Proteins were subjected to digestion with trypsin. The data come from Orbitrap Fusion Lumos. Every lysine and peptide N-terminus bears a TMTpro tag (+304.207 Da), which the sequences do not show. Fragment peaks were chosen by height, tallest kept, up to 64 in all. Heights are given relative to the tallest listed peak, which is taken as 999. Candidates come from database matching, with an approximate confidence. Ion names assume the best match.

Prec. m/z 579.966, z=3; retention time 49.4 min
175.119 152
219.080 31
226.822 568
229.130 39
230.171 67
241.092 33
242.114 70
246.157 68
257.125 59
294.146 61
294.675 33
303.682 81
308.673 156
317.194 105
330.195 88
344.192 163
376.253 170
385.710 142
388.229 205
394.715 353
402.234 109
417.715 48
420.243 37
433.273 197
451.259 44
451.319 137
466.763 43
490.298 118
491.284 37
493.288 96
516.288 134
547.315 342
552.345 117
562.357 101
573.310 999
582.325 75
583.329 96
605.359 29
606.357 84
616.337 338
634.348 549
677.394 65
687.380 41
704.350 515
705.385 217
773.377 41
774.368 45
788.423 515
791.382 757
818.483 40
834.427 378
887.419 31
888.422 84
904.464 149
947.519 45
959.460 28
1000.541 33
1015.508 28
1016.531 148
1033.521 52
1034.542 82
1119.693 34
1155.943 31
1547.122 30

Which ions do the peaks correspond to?
- y1, 175.119
- internal-SM, 219.080
- y2-NH3, 229.130
- y2, 246.157
- internal-GQA, 257.125
- y3, 317.194
- b1, 376.253
- y4, 388.229
- b2, 433.273
- b3, 490.298
- y5, 516.288
- b4, 547.315
- y6, 573.310
- a5, 606.357
- b5-H2O, 616.337
- b5, 634.348
- a6, 677.394
- b6-H2O, 687.380
- y7, 704.350
- b6, 705.385
- y8-H2O, 773.377
- y8, 791.382
- b7, 834.427
- y9, 904.464
- b8, 947.519
- b9-H2O, 1016.531
- b9, 1034.542

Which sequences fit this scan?
AGGGSAT[+27.9949]LSMGQAAAR
P(correct): 90%

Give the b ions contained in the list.
b1, b2, b3, b4, b5, b6, b7, b8 and b9.